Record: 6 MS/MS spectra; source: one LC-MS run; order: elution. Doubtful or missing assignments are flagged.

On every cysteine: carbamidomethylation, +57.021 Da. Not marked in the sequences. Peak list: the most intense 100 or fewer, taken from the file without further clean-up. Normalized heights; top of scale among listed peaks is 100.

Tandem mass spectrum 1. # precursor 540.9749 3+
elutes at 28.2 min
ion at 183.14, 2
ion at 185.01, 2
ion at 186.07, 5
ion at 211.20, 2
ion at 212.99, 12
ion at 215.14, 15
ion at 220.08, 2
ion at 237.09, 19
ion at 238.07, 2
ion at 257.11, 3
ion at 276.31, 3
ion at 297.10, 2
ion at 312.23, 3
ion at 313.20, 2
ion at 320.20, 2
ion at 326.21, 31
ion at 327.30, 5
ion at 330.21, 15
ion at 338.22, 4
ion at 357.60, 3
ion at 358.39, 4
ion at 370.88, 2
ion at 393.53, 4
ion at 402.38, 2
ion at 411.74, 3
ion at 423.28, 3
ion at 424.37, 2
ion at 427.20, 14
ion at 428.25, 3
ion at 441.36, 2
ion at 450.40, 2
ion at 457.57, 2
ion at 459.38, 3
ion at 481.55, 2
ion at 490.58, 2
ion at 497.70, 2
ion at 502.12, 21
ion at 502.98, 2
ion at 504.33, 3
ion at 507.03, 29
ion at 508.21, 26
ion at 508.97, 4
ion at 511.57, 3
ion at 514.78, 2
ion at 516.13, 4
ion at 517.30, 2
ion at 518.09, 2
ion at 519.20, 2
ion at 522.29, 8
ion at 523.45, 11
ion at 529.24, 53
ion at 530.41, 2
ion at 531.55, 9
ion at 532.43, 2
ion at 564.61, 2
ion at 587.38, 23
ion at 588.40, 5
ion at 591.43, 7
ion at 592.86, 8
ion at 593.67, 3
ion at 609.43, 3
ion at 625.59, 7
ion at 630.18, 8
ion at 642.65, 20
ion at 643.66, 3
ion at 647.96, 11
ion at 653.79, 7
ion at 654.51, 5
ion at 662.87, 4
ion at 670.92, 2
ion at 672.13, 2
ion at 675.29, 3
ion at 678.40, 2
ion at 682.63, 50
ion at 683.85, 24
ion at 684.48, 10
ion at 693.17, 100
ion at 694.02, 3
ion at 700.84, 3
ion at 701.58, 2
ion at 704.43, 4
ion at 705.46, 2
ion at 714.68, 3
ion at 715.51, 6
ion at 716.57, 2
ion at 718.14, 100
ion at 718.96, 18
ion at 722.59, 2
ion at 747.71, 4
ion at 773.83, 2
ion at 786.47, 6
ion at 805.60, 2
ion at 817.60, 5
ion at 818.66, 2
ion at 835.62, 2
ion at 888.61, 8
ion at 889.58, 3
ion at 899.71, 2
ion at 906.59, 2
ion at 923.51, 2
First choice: VHTVGDIIAKGQGIGR
Certainty: 0.99
Identified fragments:
693.17 y14(2+)
507.03 y10(2+)
587.38 y6
642.65 y13(2+)
237.09 b2
215.14 y2-NH3
786.47 y8
588.40 y6 isotope
338.22 b3
609.43 b6
320.20 b3-H2O
906.59 b9

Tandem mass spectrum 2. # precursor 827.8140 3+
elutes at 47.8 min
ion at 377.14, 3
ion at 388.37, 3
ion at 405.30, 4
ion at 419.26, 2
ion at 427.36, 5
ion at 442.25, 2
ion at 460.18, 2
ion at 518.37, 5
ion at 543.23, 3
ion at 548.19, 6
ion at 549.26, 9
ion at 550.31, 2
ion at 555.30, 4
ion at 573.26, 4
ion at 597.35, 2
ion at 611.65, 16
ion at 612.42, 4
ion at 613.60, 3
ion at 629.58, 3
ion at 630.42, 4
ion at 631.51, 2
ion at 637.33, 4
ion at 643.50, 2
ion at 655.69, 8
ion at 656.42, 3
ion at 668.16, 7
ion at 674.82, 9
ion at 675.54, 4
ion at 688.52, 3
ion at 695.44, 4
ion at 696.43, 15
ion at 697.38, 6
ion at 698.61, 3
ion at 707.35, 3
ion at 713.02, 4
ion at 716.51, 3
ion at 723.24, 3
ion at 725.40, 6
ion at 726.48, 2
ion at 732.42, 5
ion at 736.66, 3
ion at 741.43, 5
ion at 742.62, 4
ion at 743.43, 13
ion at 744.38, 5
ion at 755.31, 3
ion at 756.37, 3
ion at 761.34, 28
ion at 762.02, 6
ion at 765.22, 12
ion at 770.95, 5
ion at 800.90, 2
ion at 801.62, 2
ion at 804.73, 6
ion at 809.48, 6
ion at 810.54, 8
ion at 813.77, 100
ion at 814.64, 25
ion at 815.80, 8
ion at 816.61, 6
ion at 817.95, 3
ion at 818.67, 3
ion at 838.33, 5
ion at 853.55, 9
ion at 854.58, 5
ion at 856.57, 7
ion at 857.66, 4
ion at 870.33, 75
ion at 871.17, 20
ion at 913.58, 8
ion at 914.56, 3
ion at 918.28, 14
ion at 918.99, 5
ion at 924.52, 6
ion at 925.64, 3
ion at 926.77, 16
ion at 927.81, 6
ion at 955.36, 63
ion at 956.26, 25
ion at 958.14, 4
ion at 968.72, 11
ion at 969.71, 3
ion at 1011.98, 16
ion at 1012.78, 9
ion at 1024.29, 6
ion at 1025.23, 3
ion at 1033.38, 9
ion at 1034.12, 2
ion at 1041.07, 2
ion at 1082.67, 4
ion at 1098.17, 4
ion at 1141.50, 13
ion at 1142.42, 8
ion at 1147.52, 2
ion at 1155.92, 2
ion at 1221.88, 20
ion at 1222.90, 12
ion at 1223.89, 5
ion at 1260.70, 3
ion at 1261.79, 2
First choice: AESGDLGILPGHIPTVAPLKIGAVR
Certainty: 0.99
Identified fragments:
813.77 y16(2+)
870.33 y17(2+)
955.36 y19(2+)
761.34 y23(3+)
1221.88 y12
1011.98 y20(2+)
926.77 y18(2+)
611.65 y12(2+)
1141.50 y23(2+)
743.43 b8
1222.90 y12 isotope
765.22 y15(2+)
674.82 y20(3+)
853.55 y8
856.57 b9
854.58 y8 isotope
744.38 b8 isotope
857.66 b9 isotope
573.26 b6
630.42 b7
1260.70 b13
643.50 y6
1261.79 b13 isotope
460.18 b5

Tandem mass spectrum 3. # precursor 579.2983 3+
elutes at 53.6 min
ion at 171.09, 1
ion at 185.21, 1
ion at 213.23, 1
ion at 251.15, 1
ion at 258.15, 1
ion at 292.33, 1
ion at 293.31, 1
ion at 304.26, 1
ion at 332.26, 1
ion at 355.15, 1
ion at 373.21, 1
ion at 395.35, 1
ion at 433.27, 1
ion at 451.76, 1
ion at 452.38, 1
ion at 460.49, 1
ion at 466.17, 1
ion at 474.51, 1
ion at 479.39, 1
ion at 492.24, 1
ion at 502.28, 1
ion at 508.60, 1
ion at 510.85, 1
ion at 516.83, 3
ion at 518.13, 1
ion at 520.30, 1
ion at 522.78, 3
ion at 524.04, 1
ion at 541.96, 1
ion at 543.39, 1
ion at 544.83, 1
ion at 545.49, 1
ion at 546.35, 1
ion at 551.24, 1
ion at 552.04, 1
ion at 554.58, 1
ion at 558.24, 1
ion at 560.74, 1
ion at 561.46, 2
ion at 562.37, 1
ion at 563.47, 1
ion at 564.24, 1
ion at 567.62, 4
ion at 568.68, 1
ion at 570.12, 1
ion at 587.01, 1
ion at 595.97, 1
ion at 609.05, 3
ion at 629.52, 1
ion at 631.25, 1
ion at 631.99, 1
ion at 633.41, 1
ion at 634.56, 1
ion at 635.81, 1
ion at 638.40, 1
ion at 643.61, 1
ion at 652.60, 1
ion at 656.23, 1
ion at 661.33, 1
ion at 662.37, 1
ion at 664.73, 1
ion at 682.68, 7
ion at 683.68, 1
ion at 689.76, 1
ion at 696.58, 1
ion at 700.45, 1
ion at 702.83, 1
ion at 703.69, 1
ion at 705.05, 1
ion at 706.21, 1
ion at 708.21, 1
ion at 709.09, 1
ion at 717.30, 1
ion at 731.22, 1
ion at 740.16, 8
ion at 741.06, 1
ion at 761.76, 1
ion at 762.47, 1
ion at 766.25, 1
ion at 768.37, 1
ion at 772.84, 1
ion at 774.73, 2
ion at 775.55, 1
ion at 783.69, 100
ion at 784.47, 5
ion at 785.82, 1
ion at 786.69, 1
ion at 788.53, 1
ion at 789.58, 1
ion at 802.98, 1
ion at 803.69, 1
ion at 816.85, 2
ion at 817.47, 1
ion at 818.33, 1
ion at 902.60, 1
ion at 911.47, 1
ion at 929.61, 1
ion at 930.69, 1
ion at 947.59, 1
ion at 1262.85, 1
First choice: GISDFNSILKDIEER
Certainty: 0.90
Identified fragments:
783.69 y13(2+)
740.16 y12(2+)
682.68 y11(2+)
522.78 y13(3+)
516.83 y13-H2O(3+)
609.05 y10(2+)

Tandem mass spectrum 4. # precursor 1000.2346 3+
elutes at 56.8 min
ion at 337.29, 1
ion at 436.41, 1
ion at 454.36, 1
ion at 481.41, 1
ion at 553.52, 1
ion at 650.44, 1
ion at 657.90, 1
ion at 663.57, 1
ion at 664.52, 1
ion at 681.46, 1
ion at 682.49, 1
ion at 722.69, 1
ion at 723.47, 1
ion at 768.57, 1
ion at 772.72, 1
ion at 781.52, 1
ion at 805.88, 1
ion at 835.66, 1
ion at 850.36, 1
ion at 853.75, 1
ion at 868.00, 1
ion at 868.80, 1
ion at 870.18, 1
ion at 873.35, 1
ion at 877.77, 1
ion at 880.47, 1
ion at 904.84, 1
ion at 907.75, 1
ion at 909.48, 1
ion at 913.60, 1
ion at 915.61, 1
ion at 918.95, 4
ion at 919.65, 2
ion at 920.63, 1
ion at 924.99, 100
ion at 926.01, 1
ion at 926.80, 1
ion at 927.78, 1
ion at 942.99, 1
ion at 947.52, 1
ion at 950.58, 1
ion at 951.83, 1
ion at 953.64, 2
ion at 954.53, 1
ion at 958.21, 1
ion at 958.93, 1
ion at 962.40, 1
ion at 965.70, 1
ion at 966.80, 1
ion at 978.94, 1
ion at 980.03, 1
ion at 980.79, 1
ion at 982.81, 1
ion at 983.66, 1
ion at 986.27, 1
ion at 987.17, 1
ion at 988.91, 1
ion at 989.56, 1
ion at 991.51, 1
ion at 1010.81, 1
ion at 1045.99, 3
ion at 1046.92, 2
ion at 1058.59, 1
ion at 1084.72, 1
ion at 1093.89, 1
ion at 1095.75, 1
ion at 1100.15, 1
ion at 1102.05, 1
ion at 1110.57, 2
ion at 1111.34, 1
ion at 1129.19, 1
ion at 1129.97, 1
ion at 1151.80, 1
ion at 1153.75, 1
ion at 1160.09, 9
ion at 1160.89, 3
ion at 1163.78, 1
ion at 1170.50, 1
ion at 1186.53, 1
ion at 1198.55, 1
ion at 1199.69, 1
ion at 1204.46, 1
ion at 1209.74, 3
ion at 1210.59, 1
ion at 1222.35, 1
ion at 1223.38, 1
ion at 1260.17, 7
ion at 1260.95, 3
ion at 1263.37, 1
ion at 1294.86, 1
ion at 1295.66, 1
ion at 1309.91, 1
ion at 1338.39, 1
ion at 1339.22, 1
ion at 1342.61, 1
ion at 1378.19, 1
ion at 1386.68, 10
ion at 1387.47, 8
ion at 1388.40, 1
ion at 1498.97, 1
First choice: NIPGVTVVEANGINVLDVVNHEKLLITK
Certainty: 0.60
Identified fragments:
924.99 y16(2+)
1386.68 y26(2+)
1160.09 y21(2+)
1260.17 y23(2+)
1045.99 y19(2+)
1110.57 y20(2+)

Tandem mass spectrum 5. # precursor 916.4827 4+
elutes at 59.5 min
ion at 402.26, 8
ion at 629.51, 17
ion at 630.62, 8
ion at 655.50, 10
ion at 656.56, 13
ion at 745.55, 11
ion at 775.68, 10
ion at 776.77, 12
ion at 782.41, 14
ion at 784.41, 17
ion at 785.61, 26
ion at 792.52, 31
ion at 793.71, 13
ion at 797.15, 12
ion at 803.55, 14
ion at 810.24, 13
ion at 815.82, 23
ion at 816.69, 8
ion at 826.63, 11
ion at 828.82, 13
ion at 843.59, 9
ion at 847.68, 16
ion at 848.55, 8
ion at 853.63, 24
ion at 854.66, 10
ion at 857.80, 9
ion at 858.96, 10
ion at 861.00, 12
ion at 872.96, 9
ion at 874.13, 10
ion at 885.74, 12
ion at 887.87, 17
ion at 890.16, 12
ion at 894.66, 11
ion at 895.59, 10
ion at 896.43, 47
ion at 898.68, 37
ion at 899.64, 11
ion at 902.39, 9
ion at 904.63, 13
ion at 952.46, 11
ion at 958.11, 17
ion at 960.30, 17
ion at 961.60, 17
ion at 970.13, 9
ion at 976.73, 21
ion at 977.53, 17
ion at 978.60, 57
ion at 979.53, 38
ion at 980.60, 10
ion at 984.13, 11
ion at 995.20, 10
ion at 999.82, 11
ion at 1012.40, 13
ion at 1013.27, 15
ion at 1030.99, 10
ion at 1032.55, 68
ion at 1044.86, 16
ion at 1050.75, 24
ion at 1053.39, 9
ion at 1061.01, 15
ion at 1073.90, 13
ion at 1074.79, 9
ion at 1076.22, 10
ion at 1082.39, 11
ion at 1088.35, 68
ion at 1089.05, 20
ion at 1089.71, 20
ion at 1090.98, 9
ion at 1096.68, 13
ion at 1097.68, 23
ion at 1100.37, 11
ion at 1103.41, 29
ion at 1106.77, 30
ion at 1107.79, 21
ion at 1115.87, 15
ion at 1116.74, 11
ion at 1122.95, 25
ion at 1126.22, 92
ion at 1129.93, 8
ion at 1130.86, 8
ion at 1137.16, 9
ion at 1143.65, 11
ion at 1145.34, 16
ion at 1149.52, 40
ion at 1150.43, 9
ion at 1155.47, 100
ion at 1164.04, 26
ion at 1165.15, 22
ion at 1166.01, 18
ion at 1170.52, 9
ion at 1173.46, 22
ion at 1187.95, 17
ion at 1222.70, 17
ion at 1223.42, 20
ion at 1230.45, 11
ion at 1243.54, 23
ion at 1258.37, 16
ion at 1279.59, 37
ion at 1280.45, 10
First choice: SIGVSNFSLEQLKEANKDGLVDVLQGEYNLLNR
Certainty: 0.95
Identified fragments:
1088.35 b30(3+)
978.60 y8
979.53 y8 isotope
1279.59 b24(2+)
792.52 y6 or b8
1106.77 y9
1173.46 b22(2+)
1107.79 y9 isotope
629.51 y5
1222.70 b23(2+)
1115.87 b21(2+)
630.62 y5 isotope
1130.86 y20(2+)
402.26 y3

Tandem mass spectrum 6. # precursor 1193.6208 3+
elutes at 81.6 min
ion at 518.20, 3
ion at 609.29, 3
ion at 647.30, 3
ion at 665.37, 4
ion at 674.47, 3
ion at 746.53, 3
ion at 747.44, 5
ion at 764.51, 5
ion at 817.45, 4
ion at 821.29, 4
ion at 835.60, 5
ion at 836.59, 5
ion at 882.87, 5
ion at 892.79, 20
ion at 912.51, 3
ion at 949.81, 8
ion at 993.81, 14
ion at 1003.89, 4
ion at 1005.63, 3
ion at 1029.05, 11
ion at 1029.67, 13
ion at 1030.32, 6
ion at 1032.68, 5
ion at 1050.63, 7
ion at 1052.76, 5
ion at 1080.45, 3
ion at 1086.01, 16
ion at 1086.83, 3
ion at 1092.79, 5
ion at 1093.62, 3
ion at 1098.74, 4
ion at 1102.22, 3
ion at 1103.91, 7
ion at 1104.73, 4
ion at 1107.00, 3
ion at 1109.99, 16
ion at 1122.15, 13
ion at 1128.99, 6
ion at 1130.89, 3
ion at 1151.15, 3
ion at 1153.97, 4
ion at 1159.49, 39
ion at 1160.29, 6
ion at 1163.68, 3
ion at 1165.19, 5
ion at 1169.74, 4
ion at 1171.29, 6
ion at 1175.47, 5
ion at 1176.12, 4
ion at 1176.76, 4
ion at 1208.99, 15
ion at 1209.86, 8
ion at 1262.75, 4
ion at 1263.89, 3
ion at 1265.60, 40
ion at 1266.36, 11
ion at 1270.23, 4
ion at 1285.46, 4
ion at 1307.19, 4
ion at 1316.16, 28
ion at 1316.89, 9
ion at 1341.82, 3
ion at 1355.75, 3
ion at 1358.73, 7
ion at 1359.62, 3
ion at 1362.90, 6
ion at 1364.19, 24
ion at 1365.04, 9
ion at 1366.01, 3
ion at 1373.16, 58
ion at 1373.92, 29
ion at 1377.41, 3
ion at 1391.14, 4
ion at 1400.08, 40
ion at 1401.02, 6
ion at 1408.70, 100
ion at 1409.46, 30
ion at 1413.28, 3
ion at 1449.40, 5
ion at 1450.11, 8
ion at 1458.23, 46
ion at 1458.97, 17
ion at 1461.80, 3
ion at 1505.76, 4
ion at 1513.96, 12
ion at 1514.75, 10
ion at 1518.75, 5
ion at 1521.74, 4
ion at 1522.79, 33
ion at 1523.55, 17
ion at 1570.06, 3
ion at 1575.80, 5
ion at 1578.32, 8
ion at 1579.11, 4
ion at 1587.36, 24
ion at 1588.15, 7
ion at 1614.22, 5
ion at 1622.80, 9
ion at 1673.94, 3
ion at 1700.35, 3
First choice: YATAEEVANTIVFLASDAASAINGTAQRVEGGIIR
Certainty: 0.90
Identified fragments:
1408.70 y28(2+)
1373.16 y27(2+)
1458.23 y29(2+)
1265.60 y25(2+)
1159.49 y23(2+)
1522.79 b14
1316.16 y26(2+)
1364.19 y27-NH3(2+) or y27-H2O(2+)
892.79 y18(2+)
1086.01 y22(2+)
1208.99 y24(2+)
993.81 y20(2+)
1029.05 y21(2+)
1622.80 y32(2+)
1575.80 b15-H2O
1505.76 b14-NH3
1262.75 b12
1098.74 y10
665.37 b6
1163.68 b11
647.30 b6-H2O
518.20 b5-H2O
1263.89 b12 isotope

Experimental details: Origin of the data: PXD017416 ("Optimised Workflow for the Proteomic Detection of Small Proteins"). The sample was prepared from Bacillus subtilis subsp. subtilis str. 168. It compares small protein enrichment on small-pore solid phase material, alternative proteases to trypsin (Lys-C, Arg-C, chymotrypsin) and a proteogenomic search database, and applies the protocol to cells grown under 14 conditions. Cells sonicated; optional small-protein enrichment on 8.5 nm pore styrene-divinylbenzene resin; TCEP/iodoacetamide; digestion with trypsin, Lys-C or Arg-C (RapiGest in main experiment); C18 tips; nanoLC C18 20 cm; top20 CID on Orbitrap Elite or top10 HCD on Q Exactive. Experimental condition: strain: 168 trp+; material: cells (intracellular proteins); extract: Arg-C digest; method: LTQ Orbitrap Elite, CID. Peptides were produced with trypsin as the protease. The fragments were produced by CID. Fragment tolerance: 0.5 m/z.